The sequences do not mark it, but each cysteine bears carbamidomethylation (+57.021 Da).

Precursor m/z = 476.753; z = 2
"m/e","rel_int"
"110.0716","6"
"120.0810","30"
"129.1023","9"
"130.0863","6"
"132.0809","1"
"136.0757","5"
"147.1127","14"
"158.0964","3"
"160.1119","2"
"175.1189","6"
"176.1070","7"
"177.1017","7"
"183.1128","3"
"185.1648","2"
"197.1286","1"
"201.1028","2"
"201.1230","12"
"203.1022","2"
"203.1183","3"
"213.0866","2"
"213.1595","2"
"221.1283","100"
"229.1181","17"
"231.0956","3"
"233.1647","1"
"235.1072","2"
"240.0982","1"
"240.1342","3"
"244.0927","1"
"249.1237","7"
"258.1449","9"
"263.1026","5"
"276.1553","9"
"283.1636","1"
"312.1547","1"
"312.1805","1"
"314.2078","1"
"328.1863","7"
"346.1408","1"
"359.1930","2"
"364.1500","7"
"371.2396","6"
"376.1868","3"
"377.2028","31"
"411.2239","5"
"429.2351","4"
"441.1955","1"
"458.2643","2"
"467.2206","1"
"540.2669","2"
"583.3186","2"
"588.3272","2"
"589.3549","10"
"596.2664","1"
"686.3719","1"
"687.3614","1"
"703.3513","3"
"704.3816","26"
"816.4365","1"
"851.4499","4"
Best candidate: TFDLVTEK
How sure: 99%
Formula: C43H69N9O15; Calculated monoisotopic mass: 951.4913 Da; Backbone bonds with an ion: 6 of 7; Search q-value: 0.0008; Measured neutral mass: 951.491 Da; Order taken from the database: L4-V5
Interpreted peaks: imm. F (120.08), y1-H2O (129.10), y1-NH3 (130.09), y1 (147.11), int. VT-H2O (183.11), int. LV-CO (185.16), int. VT (201.12), int. TE-CO (203.10), int. TE-H2O (213.09), int. LV (213.16), a2 (221.13), int. DL (229.12), int. TE (231.10), int. FD-CO (235.11), b2 (249.12), y2-H2O (258.14), int. FD (263.10), y2 (276.16), int. LVT (314.21), int. DLV (328.19), b3-H2O (346.14), y3-H2O (359.19), b3 (364.15), int. FDL (376.19), y3 (377.20), int. DLVT (429.24), y4-H2O (458.26), y5 (589.35), y6-H2O (686.37), y6-NH3 (687.36), y6 (704.38), y7 (851.45)

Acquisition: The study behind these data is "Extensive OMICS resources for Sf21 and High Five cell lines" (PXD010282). The study's record names Spodoptera frugiperda and Trichoplusia ni. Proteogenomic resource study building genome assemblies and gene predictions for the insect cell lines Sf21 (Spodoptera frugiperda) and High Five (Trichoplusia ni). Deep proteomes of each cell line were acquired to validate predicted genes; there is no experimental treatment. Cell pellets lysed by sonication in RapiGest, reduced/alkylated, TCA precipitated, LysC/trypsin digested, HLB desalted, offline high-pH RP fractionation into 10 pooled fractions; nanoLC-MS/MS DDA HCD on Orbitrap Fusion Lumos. Recorded for this sample: strain: Sf21; material: cells; extract: tryptic peptides, high pH reversed-phase prefractionated; method: MaxQuant Andromeda peak list, HCD FTMS. Digestion: trypsin. Note that fragments of known charge are reported as if singly charged.